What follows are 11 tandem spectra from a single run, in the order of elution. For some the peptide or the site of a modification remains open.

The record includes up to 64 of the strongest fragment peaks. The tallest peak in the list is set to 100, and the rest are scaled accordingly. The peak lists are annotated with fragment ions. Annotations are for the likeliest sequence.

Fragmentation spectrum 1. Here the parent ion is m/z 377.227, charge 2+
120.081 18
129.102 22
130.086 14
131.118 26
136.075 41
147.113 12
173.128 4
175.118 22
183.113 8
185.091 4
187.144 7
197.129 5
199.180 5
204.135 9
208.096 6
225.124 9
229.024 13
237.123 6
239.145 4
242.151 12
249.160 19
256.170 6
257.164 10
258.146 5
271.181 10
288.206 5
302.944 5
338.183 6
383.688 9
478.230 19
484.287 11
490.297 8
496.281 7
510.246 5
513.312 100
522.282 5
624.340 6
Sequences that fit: unidentified

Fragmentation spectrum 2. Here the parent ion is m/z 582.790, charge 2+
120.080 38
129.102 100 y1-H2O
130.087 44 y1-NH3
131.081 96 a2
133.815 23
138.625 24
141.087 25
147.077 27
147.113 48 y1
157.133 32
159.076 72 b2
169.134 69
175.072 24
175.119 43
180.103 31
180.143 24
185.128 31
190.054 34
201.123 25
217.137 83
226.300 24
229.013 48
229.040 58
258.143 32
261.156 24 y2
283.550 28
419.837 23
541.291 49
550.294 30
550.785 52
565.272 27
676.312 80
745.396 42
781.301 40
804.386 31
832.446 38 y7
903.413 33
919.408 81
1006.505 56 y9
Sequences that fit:
1. SASSSEELINK, 99%

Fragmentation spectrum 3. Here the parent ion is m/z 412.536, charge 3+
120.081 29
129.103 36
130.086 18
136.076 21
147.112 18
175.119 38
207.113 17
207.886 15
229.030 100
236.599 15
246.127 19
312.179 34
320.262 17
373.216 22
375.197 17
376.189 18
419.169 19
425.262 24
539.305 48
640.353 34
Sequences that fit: unassigned

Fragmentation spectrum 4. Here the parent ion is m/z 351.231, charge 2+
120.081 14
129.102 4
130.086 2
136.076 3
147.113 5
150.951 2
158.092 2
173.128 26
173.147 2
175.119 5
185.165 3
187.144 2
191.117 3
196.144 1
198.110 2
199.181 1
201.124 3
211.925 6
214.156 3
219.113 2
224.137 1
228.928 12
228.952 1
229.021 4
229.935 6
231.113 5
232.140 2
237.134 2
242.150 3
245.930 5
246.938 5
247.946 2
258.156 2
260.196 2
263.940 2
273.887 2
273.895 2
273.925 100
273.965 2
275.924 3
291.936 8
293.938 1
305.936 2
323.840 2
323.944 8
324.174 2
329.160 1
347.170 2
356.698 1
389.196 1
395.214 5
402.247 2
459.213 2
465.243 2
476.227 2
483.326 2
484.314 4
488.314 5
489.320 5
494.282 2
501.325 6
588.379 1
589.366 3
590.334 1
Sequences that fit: unknown

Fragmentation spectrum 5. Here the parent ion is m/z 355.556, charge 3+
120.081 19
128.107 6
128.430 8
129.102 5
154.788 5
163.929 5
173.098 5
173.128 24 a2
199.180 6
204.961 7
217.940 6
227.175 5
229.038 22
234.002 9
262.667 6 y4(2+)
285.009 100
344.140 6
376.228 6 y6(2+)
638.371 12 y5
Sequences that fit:
1. SIILNHVIR, 80%

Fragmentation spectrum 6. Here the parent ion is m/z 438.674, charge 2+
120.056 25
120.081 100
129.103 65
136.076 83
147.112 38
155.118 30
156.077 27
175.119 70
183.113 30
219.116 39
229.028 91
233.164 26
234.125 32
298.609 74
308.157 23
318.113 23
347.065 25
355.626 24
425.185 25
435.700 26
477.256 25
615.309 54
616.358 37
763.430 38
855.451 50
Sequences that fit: none found

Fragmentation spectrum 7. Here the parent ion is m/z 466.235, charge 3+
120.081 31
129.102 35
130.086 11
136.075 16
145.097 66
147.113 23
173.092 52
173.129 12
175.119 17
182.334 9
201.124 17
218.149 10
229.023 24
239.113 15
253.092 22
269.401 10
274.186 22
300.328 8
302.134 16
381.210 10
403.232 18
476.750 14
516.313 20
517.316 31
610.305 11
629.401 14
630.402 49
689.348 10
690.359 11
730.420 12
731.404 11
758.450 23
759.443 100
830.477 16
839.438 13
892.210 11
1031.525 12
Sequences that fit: unassigned

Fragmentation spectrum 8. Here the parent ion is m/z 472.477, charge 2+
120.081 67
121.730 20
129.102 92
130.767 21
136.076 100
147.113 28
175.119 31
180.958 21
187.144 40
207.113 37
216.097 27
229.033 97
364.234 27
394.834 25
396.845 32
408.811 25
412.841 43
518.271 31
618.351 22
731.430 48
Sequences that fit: no confident match

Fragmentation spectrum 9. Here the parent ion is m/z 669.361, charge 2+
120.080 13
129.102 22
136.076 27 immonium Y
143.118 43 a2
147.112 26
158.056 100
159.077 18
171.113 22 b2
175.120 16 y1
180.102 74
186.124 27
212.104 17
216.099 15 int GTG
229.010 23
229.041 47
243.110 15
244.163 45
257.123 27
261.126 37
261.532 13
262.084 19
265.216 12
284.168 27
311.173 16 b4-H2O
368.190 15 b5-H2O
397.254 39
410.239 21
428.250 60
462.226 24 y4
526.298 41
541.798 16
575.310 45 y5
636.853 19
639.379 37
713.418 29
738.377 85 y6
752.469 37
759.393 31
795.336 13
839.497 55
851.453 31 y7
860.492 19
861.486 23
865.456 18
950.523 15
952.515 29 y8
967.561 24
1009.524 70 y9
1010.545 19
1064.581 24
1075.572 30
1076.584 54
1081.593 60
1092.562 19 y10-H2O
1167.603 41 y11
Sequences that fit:
1. GLGTGTLYIAESR, 90%
Likely co-fragmented peptide: IM[+15.9949]NTFSVVPSPK [z=2] - y1 147.11, y2 244.16, b2 261.13, y4 428.25, y7 713.42, y8 860.49, y10 1075.57

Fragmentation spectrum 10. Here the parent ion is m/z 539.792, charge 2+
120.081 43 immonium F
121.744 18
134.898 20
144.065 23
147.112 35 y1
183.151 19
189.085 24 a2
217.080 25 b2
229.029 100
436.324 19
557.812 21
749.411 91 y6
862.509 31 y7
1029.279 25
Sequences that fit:
1. DTIFDNILK, 70%

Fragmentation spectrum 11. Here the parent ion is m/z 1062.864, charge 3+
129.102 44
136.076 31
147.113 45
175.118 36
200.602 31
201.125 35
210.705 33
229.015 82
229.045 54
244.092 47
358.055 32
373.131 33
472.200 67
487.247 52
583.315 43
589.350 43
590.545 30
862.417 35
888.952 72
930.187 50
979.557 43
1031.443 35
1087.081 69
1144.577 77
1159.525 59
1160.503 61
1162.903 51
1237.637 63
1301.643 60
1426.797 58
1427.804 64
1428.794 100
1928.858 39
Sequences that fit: none found

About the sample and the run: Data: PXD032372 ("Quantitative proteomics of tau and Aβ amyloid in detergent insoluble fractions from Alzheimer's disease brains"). Sample species: Homo sapiens. Experimental condition: material: frontal cortex; clinical group: Alzheimer's disease. Digested with trypsin. Spectra were recorded on Orbitrap Eclipse using HCD fragmentation.